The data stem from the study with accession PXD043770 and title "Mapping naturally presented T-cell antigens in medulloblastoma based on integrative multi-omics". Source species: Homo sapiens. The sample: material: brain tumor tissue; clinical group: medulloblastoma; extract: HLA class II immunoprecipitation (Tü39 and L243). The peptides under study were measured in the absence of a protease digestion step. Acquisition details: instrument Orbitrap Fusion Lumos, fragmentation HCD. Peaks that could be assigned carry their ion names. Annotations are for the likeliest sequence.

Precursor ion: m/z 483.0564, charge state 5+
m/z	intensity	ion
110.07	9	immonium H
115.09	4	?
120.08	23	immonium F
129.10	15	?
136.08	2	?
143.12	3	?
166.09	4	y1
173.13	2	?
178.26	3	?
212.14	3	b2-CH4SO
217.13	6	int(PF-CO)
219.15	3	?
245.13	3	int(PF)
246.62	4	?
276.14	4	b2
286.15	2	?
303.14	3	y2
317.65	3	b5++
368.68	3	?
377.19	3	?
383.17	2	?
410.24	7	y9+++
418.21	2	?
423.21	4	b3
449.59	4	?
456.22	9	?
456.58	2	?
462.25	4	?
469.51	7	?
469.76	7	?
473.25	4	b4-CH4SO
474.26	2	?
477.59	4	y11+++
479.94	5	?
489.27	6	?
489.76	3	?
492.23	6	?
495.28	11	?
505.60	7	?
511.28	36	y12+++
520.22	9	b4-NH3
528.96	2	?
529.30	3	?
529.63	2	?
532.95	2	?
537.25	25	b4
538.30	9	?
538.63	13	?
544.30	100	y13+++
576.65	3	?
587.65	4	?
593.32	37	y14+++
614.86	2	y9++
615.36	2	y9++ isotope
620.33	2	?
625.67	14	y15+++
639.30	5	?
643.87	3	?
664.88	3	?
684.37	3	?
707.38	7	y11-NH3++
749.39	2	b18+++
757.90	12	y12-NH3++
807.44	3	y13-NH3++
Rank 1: M(ox)KFNPFVTSDRSKNRKRHF
Match confidence: 99%
Modified residues: oxidation on M1; Formula: C106H167N35O28S; Calculated monoisotopic mass: 2410.2441 Da; Precursor mass error: +0.6 ppm; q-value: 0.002; Neutral mass: 2410.246 Da; Residues the ladder does not order: M1-K2, S9-D10, R11-R17